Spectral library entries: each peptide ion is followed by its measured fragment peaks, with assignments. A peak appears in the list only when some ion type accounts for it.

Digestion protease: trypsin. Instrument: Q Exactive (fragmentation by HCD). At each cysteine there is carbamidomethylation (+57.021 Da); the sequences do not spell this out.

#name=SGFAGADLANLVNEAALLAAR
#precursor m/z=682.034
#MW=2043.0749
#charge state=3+
175.119 | 12 (y1)
214.118 | 4 (int. VN)
216.098 | 8 (int. NE-CO)
226.082 | 9 (int. NE-H2O)
244.093 | 20 (int. NE)
246.156 | 11 (y2)
292.129 | 24 (b3)
299.173 | 6 (int. LAN)
315.130 | 11 (int. NEA)
317.193 | 26 (y3)
327.202 | 4 (int. NLV)
363.166 | 8 (b4)
386.167 | 4 (int. NEAA)
414.195 | 4 (int. DLAN)
430.277 | 37 (y4)
473.216 | 4 (b6-H2O)
491.225 | 9 (b6)
543.361 | 37 (y5)
588.241 | 4 (b7-H2O)
606.252 | 8 (b7)
614.398 | 59 (y6)
685.436 | 53 (y7)
701.322 | 6 (b8-H2O)
719.334 | 9 (b8)
772.365 | 6 (b9-H2O)
790.371 | 11 (b9)
814.478 | 23 (y8)
886.403 | 5 (b10-H2O)
887.382 | 7 (b10-NH3)
904.414 | 26 (b10)
911.497 | 7 (y9-NH3)
928.520 | 100 (y9)
999.487 | 5 (b11-H2O)
1000.480 | 8 (b11-NH3)
1010.555 | 6 (y10-NH3)
1017.500 | 28 (b11)
1027.590 | 23 (y10)
1116.572 | 9 (b12)
1140.672 | 4 (y11)
1254.719 | 5 (y12)
Probability: 0.99